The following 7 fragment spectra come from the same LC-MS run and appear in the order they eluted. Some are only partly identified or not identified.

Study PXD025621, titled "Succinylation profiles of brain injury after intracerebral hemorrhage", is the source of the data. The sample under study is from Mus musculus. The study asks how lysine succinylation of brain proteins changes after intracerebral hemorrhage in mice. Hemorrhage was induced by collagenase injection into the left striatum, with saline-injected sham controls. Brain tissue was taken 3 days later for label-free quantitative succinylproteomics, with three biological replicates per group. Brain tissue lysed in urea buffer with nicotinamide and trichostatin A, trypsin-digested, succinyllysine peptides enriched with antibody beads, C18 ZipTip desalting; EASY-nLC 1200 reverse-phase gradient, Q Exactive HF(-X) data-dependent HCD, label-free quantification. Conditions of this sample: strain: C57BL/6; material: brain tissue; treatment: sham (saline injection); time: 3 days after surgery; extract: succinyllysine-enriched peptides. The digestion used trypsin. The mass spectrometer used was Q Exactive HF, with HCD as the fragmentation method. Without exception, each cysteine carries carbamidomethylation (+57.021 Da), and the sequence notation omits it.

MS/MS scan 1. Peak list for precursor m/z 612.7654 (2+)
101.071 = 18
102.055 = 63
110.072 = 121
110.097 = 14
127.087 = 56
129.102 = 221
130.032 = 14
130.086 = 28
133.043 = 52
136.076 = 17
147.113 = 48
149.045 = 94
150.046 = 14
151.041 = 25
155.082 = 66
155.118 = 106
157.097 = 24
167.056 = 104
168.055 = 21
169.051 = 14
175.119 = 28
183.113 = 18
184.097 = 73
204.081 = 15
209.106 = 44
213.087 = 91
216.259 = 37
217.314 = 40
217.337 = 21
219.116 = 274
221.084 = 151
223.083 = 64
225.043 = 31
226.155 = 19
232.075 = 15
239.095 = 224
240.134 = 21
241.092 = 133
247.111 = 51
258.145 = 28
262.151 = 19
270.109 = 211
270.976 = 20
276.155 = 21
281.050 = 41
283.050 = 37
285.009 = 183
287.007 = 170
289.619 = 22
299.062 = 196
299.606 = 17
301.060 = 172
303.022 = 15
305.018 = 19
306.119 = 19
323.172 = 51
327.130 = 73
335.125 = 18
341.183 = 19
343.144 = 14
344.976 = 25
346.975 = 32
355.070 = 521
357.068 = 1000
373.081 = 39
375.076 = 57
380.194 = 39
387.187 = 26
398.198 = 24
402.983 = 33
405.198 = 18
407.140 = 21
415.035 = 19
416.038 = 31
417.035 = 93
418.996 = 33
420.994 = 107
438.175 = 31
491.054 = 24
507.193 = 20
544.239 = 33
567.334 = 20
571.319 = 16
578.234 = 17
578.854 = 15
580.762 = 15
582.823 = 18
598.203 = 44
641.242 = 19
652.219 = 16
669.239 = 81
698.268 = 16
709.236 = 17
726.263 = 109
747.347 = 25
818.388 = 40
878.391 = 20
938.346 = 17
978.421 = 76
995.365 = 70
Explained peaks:
147.113 → y1
276.155 → y2
405.198 → y3
747.347 → y5
818.388 → y6
978.421 → y7
247.111 → b2
407.140 → b3
129.102 → y1-H2O
130.086 → y1-NH3
258.145 → y2-H2O
387.187 → y3-H2O
183.113 → b2-CH4SO
343.144 → b3-CH4SO
219.116 → a2
580.762 → precursor-CH4SO^2+
102.055 → immonium E
133.043 → immonium C(cam)
Putative peptide: M[Oxidation]VCANK[Succinyl]EEK
Reliability: 0.90
Molecular formula: C48H81N13O20S2 | Theoretical neutral mass: 1223.5162 Da

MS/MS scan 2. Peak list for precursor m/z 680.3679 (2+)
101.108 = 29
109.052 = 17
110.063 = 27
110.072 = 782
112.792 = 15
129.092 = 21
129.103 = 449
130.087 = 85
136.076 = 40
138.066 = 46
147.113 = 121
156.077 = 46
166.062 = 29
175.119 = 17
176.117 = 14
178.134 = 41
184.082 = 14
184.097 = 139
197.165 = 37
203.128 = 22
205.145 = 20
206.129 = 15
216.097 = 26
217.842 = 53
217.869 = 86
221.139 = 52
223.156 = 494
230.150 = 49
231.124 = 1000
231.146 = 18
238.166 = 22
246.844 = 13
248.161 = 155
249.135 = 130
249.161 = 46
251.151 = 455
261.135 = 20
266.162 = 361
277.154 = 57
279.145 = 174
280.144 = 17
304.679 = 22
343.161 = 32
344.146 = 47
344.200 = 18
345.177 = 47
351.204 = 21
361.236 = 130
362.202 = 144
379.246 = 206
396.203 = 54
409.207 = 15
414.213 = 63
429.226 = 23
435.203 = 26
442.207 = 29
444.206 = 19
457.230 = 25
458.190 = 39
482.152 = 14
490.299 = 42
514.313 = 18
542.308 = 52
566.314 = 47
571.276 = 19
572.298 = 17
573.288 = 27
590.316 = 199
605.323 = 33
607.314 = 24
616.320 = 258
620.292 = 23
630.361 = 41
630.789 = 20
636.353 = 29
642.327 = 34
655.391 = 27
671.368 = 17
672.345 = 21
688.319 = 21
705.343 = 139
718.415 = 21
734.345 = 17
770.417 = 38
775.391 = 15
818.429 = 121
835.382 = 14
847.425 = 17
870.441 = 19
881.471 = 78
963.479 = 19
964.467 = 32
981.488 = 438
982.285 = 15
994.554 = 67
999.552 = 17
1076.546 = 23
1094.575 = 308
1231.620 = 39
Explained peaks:
147.113 → y1
248.161 → y2
362.202 → y3
590.316 → y4
705.343 → y5
818.429 → y6
981.488 → y7
1094.575 → y8
616.320 → y9^2+
266.162 → b2
379.246 → b3
542.308 → b4
655.391 → b5
770.417 → b6
607.314 → b9^2+
129.103 → y1-H2O
130.087 → y1-NH3
230.150 → y2-H2O
345.177 → y3-NH3
573.288 → y4-NH3
688.319 → y5-NH3
963.479 → y7-H2O
964.467 → y7-NH3
249.135 → b2-NH3
361.236 → b3-H2O
101.108 → a1
238.166 → a2
514.313 → a4
671.368 → precursor-H2O^2+
216.097 → NT internal
223.156 → HI-CO internal
249.161 → IY-CO internal
251.151 → HI internal
277.154 → IY internal
343.161 → K[Succinyl]N internal
344.146 → DK[Succinyl] internal
414.213 → HIY internal
444.206 → K[Succinyl]NT internal
457.230 → IDK[Succinyl] internal
458.190 → DK[Succinyl]N internal
571.276 → IDK[Succinyl]N internal
620.292 → YIDK[Succinyl] internal
110.072 → immonium H
136.076 → immonium Y
Putative peptide: KHIYIDK[Succinyl]NTK
Reliability: 0.99
Molecular formula: C61H98N16O19 | Theoretical neutral mass: 1358.7194 Da

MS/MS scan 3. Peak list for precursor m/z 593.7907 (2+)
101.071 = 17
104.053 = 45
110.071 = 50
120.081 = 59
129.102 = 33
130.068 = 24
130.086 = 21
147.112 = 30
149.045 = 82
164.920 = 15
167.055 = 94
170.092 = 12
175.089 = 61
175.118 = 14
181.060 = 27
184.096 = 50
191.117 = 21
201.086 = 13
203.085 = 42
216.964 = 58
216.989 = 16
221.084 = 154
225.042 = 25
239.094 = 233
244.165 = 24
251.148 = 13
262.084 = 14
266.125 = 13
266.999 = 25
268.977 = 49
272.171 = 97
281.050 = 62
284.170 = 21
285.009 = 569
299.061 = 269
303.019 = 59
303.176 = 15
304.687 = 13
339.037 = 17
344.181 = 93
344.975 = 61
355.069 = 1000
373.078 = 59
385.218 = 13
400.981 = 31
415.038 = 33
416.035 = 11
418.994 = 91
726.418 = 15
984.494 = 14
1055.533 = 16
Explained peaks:
147.112 → y1
284.170 → y2
385.218 → y3
726.418 → y5
984.494 → y7
1055.533 → y8
203.085 → b2
129.102 → y1-H2O
130.086 → y1-NH3
175.089 → a2
104.053 → immonium M
110.071 → immonium H
Putative peptide: MAEEK[Succinyl]LTHK
Reliability: 0.90
Molecular formula: C50H83N13O18S | Theoretical neutral mass: 1185.5700 Da

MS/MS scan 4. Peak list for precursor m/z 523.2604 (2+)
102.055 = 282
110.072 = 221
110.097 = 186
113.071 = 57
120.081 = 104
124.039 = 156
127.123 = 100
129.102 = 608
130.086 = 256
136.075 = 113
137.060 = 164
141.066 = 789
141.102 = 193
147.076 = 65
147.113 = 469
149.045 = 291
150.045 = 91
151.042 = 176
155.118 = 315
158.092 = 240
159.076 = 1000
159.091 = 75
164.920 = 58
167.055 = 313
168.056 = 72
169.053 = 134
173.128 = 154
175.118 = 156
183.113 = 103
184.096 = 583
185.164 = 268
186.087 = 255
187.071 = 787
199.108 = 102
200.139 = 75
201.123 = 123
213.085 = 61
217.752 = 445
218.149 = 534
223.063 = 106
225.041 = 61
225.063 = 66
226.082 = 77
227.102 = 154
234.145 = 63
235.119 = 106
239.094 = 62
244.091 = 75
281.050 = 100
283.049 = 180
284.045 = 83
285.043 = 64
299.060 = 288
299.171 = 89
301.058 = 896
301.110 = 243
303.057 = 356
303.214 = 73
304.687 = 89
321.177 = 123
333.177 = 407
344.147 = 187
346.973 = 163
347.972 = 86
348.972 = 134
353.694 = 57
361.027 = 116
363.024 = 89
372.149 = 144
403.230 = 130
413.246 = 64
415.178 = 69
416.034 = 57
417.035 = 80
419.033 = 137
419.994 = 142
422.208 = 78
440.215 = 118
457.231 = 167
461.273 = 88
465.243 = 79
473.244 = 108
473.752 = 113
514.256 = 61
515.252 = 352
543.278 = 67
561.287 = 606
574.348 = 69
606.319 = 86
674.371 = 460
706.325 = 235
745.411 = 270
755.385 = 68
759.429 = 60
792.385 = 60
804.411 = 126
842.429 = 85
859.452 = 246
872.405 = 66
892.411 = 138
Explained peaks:
147.113 → y1
218.149 → y2
333.177 → y3
561.287 → y4
674.371 → y5
745.411 → y6
859.452 → y7
187.071 → b2
301.110 → b3
372.149 → b4
129.102 → y1-H2O
130.086 → y1-NH3
200.139 → y2-H2O
201.123 → y2-NH3
543.278 → y4-H2O
842.429 → y7-NH3
159.076 → a2
514.256 → precursor-H2O^2+
299.171 → NAL internal
415.178 → K[Succinyl]DA internal
457.231 → LK[Succinyl]D internal
102.055 → immonium E
Putative peptide: GENALK[Succinyl]DAK
Reliability: 0.99
Molecular formula: C43H72N12O18 | Theoretical neutral mass: 1044.5088 Da

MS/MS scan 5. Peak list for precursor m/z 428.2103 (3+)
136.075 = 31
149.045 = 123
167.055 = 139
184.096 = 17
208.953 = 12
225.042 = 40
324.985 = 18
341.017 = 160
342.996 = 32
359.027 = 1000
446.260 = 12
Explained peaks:
446.260 → y3
136.075 → immonium Y
Putative peptide: SSDEAYAIAK[Succinyl]K
Reliability: 0.45
Alternatives: SSDEAYAIAKK[Succinyl], 0.15
These differ only in where the modification sits.

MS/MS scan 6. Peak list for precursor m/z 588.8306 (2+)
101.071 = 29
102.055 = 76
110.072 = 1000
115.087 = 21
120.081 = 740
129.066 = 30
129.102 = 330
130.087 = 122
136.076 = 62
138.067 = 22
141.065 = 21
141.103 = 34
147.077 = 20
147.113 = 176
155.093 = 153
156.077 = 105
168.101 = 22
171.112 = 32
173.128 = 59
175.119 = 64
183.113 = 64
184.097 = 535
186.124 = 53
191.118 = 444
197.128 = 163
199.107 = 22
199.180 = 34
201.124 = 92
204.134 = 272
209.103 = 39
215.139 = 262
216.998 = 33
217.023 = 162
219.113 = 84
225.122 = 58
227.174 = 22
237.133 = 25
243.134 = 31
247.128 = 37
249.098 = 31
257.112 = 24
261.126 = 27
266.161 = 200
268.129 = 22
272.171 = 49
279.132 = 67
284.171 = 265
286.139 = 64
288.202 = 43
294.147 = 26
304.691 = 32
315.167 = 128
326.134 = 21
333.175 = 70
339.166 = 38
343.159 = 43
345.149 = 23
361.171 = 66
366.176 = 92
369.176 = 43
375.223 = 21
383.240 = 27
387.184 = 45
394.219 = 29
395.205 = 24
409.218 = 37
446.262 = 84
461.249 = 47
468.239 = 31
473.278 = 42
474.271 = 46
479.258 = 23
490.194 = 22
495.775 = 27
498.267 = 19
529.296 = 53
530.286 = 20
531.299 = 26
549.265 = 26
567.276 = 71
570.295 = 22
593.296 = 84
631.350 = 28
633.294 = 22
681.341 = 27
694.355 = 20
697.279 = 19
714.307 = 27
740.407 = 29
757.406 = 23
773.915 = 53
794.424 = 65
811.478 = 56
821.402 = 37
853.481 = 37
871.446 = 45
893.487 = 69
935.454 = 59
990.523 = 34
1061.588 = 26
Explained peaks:
147.113 → y1
284.171 → y2
383.240 → y3
811.478 → y7
366.176 → b2
479.258 → b3
681.341 → b5
794.424 → b6
893.487 → b7
129.102 → y1-H2O
130.087 → y1-NH3
266.161 → y2-H2O
461.249 → b3-H2O
110.072 → immonium H
Putative peptide: HK[Succinyl]LMALVHK
Reliability: 0.99
Molecular formula: C53H89N15O13S | Theoretical neutral mass: 1175.6485 Da

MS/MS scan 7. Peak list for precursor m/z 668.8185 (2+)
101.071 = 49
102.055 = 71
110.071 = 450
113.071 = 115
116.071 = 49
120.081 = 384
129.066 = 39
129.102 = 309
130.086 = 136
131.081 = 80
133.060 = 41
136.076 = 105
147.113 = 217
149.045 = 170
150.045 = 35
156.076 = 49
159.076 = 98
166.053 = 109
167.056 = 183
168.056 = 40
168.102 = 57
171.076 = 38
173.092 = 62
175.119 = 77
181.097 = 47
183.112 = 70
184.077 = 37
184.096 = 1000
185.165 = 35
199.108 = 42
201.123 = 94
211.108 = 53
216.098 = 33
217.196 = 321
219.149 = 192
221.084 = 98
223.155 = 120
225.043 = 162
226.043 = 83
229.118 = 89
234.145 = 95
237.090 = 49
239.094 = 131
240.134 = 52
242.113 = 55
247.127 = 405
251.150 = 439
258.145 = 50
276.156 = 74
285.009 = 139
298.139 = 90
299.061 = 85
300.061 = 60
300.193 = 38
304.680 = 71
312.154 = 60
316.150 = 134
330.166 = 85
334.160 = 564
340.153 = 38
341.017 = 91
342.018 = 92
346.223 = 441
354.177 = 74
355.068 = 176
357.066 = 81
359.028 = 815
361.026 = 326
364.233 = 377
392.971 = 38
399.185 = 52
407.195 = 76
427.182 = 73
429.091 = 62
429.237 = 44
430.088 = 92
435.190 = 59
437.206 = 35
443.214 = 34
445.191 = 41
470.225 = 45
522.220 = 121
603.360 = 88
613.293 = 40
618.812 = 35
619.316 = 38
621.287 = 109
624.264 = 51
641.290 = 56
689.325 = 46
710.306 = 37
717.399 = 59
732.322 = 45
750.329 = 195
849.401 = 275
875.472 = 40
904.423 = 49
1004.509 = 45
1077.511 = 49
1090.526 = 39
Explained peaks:
147.113 → y1
276.156 → y2
407.195 → y3
522.220 → y4
621.287 → y5
750.329 → y6
849.401 → y7
1077.511 → y8
159.076 → b2
129.102 → y1-H2O
130.086 → y1-NH3
258.145 → y2-H2O
732.322 → y6-H2O
242.113 → b3-H2O
470.225 → b4-H2O
131.081 → a2
102.055 → immonium E
Putative peptide: ASTK[Succinyl]VEVDMEK
Reliability: 0.90
Molecular formula: C55H93N13O23S | Theoretical neutral mass: 1335.6228 Da